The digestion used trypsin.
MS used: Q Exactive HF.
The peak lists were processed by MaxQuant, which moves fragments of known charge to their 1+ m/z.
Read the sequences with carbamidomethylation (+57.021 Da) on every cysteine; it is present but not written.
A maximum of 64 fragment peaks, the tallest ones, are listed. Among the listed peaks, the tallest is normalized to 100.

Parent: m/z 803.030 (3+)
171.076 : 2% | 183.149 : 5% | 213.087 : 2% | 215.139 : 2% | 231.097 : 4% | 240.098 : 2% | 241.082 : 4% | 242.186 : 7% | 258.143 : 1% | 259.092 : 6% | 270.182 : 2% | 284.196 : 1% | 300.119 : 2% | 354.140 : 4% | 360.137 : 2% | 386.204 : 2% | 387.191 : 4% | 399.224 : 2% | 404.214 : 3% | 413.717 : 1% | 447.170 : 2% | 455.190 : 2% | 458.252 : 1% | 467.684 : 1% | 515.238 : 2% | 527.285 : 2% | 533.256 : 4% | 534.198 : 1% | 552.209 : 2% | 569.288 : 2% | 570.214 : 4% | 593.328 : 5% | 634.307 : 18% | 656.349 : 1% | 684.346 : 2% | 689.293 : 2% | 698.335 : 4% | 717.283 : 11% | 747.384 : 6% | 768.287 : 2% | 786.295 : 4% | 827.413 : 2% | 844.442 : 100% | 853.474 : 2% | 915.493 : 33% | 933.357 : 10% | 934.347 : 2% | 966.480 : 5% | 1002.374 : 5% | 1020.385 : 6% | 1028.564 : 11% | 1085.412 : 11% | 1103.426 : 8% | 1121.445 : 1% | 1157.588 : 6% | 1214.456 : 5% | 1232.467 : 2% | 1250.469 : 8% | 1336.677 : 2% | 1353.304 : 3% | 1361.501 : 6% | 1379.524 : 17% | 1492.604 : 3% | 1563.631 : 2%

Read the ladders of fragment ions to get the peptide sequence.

From precursor m/z 803.030 and charge 3+, the neutral mass comes to 2406.068 Da.

Start at 19.018 (water plus a proton) and follow the y series from the C-terminus:
y(n) 404.214: +385.196 = unidentified residues
y(n) 533.256: +129.042 = E
y(n) 634.307: +101.051 = T
y(n) 747.384: +113.077 = L/I
y(n) 844.442: +97.058 = P
y(n) 915.493: +71.051 = A
y(n) 1028.564: +113.071 = L/I
y(n) 1157.588: +129.024 = E
Delta (MH+ - last y): 1249.49 = unidentified residues

Here is the b series, read from the N-terminus and starting from a proton (1.007):
b(n) 354.140: +353.133 = unidentified residues
b(n) 455.190: +101.050 = T
b(n) 570.214: +115.024 = D
b(n) 717.283: +147.069 = F
b(n) 933.357: +216.074 = maybe D + T, or E + S; order not shown
b(n) 1020.385: +87.028 = S
b(n) 1121.445: +101.060 = T
b(n) 1250.469: +129.024 = E
b(n) 1379.524: +129.055 = E
b(n) 1492.604: +113.080 = L/I
b(n) 1563.631: +71.027 = A

That gives (353.133 Da)TDF(216.074 Da)STEELAPLTE(385.196 Da); these steps do not settle the rest. Read L as L or I.

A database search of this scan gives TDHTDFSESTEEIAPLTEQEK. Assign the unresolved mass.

353.133: TDH, 353.134 by calculation
216.074: SE, 216.075 by calculation
385.196: QEK, 385.196 by calculation
The peptide's calculated mass is 2406.071 Da.

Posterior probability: 0.99
Fragment ions: 404.214 [y3], 533.256 [y4], 634.307 [y5], 747.384 [y6], 844.442 [y7], 915.493 [y8], 1028.564 [y9], 1157.588 [y10], 354.140 [b3], 455.190 [b4], 570.214 [b5], 717.283 [b6], 933.357 [b8], 1020.385 [b9], 1121.445 [b10], 1250.469 [b11], 1379.524 [b12], 1492.604 [b13], 1563.631 [b14], 258.143 [y2-H2O], 386.204 [y3-H2O], 387.191 [y3-NH3], 515.238 [y4-H2O], 827.413 [y7-NH3], 413.717 [y7-H2O++], 552.209 [b5-H2O], 786.295 [b7-H2O], 1002.374 [b9-H2O], 1103.426 [b10-H2O], 1232.467 [b11-H2O], 1361.501 [b12-H2O], 213.087 [TE-H2O internal], 215.139 [LT internal], 231.097 [TE internal], 241.082 [EE-H2O internal], 259.092 [EE internal], 360.137 [TEE internal], 447.170 [ESTE internal], 569.288 [PLTEQ internal], 698.335 [PLTEQE internal]